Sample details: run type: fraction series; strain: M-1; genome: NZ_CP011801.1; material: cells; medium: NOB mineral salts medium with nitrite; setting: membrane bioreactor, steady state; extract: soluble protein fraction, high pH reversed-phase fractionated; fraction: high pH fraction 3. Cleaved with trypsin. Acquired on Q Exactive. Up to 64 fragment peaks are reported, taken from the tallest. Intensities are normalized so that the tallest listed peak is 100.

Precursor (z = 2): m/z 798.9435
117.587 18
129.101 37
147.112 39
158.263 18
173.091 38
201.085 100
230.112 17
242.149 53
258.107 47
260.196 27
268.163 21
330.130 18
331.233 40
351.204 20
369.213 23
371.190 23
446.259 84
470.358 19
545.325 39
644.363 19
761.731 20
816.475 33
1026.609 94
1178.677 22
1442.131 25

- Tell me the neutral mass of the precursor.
  1595.872 Da, from (m/z − 1.00728) × 2.

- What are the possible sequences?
  1) EALQEPIGTIVN[+0.9840]AIK 99%

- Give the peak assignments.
  129.101 [y1-H2O], 147.112 [y1], 173.091 [a2], 201.085 [b2], 230.112 [internal-QE-CO], 242.149 [internal-LQ], 258.107 [internal-QE], 260.196 [y2], 268.163 [internal-PIG], 331.233 [y3], 369.213 [internal-PIGT], 371.190 [internal-LQE], 446.259 [y4], 545.325 [y5], 816.475 [y8], 1026.609 [y10]

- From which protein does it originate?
  Cell shape-determining protein MreB (mreB, A0A0K2G8L5), residues 255 to 269.

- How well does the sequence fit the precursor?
  The theoretical value, m/z 798.9458, yields a relative error of -2.9 ppm.

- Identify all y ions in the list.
  y1, y2, y3, y4, y5, y8 and y10.